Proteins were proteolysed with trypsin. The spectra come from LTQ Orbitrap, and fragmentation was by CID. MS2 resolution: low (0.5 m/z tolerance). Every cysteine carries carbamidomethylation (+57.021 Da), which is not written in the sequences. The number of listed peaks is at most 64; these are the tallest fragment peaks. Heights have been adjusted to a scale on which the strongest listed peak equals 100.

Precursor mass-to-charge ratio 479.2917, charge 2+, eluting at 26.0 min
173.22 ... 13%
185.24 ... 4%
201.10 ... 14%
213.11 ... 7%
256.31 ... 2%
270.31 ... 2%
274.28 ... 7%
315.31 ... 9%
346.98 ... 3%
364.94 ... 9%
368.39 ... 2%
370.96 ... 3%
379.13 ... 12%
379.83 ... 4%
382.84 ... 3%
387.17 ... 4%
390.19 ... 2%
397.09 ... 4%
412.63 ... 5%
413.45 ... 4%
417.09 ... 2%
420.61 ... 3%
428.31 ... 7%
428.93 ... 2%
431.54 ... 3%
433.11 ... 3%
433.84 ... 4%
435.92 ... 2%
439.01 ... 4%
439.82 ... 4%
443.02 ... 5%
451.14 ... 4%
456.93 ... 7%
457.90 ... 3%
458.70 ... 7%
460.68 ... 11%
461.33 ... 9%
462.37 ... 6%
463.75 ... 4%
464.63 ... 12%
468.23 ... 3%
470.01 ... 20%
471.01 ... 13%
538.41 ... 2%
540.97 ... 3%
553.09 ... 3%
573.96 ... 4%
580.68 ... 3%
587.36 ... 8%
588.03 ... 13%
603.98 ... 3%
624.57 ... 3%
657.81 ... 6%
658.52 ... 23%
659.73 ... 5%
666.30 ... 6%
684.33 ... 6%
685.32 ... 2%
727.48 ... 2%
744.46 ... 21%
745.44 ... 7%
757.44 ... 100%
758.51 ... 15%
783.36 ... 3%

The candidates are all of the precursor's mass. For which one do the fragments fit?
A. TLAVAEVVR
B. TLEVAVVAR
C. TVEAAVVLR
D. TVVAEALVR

It is D, TVVAEALVR.

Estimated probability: 0.99
Peaks accounted for:
  173.22 a2+
  201.10 b2+
  274.28 y2+
  379.13 y7++
  387.17 y3+
  587.36 y5+
  658.52 y6+
  666.30 b7-H2O+
  684.33 b7+
  685.32 b7+ 13C
  757.44 y7+
  758.51 y7+ 13C
  783.36 b8+